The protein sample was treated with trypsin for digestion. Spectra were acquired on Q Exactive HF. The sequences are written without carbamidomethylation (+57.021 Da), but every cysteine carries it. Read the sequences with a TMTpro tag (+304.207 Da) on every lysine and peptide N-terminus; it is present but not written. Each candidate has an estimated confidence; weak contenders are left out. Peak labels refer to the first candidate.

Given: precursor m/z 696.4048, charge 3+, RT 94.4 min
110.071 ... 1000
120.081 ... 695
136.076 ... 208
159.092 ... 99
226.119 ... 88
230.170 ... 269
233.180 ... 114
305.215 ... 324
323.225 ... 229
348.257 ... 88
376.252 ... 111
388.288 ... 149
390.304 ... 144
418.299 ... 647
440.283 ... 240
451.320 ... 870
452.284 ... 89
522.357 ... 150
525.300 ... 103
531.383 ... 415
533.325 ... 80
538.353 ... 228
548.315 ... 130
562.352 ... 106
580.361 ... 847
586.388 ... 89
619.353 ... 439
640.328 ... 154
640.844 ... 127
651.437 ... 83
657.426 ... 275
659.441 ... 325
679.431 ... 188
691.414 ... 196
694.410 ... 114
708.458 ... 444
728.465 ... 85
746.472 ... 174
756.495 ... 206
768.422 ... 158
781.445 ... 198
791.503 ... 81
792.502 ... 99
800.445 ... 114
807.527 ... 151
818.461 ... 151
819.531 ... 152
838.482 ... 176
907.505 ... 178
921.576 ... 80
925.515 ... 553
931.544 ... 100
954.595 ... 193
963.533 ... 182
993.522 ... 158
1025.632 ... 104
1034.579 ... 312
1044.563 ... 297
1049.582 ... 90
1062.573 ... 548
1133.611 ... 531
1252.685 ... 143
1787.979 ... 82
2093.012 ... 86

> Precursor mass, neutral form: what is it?
2086.193 Da, from (m/z − 1.00728) × 3.

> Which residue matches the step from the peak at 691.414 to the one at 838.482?
The spacing comes out at 147.068. That corresponds to phenylalanine (F), residue mass 147.068.

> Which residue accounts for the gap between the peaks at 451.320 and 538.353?
Spacing 87.033 -> serine (S), residue mass 87.032.

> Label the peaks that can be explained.
451.320 (y1); 538.353 (y2); 651.437 (y3); 708.458 (y4); 807.527 (y5); 954.595 (y6); 1025.632 (y7); 418.299 (b1); 531.383 (b2); 691.414 (b3); 838.482 (b4); 925.515 (b5); 1062.573 (b6); 1133.611 (b7); 640.844 (b8++); 907.505 (b5-H2O); 1044.563 (b6-H2O); 390.304 (a1); 1034.579 (a6); 110.071 (immonium H); 120.081 (immonium F); 305.215 (intact tag)

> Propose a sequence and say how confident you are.
LLCFSHAFVGLSK
Probability: 99%
Likely co-fragmented peptide: FLESPDFQPSIAK, 3+, precursor 696.39. Ions: 522.357 (y2); 694.410 (b3); 781.445 (b4); 819.531 (y5); 993.522 (b6)